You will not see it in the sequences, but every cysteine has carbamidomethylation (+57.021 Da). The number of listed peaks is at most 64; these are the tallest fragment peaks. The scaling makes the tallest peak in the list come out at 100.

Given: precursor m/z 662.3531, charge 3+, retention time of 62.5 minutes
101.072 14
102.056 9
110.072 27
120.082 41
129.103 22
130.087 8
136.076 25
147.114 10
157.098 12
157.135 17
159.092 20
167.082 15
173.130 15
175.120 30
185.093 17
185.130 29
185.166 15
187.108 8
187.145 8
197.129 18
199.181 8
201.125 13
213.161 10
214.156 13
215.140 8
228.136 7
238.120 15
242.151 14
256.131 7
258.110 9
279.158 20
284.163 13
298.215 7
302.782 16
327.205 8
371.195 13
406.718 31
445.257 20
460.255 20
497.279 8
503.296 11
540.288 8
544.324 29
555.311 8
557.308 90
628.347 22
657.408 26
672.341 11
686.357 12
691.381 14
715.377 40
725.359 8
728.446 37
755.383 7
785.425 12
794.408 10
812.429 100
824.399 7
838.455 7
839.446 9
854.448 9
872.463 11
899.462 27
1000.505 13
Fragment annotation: 101.072 imm(Q) | 102.056 imm(E) | 157.098 SP-28 internal | 157.135 a2 | 167.082 SP-18 internal | 173.130 SL-28 internal | 175.120 y1 | 185.093 SP internal | 185.130 b2 | 187.108 VS internal | 187.145 LT-28 internal | 197.129 LT-18 internal | 201.125 SL internal | 214.156 IQ-28 internal | 215.140 LT internal | 238.120 PSA-18 internal | 242.151 IQ internal | 256.131 PSA internal | 258.110 QE internal | 279.158 y5^2 | 298.215 b3 | 371.195 IQE internal | 406.718 y8^2 | 460.255 y4 | 540.288 y5-17 | 555.311 b5 | 557.308 y5 | 628.347 y6 | 686.357 b6 | 715.377 y7 | 785.425 b7 | 794.408 y8-18 | 812.429 y8 | 854.448 b8-18 | 872.463 b8 | 899.462 y9 | 1000.505 y10
Best hit: LAIQEMVSLTSPSAPPTSR
Estimated probability: 99%
PTMs: none
Elemental formula: C85H145N23O29S
Error: +3.8 ppm
Order not fixed by the main ion series: L1-A2, Q4-E5, P16-S18

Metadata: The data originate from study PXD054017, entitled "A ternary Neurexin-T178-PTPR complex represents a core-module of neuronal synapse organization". The study covers Mus musculus and Rattus norvegicus. Protein cleavage by trypsin. Ion dissociation was performed by HCD.